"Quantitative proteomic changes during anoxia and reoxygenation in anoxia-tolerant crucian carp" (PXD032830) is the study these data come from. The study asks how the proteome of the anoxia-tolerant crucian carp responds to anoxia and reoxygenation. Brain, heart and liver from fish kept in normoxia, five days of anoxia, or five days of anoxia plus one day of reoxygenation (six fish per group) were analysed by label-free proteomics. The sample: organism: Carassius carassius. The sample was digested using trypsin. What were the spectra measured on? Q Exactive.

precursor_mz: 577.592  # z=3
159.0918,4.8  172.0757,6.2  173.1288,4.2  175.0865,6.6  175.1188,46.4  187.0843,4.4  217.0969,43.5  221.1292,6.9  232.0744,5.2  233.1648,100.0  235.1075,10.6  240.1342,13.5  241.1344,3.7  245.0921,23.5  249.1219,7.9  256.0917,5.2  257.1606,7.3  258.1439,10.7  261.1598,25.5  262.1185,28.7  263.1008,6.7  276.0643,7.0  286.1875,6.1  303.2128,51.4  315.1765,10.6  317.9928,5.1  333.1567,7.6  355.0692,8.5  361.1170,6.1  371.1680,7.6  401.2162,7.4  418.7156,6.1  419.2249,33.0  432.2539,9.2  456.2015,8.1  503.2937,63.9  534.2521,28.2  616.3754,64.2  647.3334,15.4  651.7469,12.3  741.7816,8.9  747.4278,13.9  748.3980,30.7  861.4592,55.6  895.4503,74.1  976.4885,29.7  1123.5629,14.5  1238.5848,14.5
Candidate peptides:
- FNAC(cam)DFDNMLAEKR: 99%
PTMs: carbamidomethylation on C4
Molecular formula: C73H111N21O24S2
Theoretical neutral mass: 1729.7552 Da
Bonds covered: 12 of 13
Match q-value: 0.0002
Measured neutral mass: 1729.754 Da
Residues the ladder does not order: F1-N2
Marked peaks:
y1	175.12
int AC(cam)	232.07
int DF-CO	235.11
int EK-H2O	240.13
b2-NH3	245.09
int EK	258.14
b2	262.12
int DF	263.10
int C(cam)D	276.06
y2-NH3	286.19
y2	303.21
b3	333.16
int DNM	361.12
y3	432.25
y4	503.29
y5	616.38
y6	747.43
y7	861.46
y8	976.49
y9	1123.56
y10	1238.58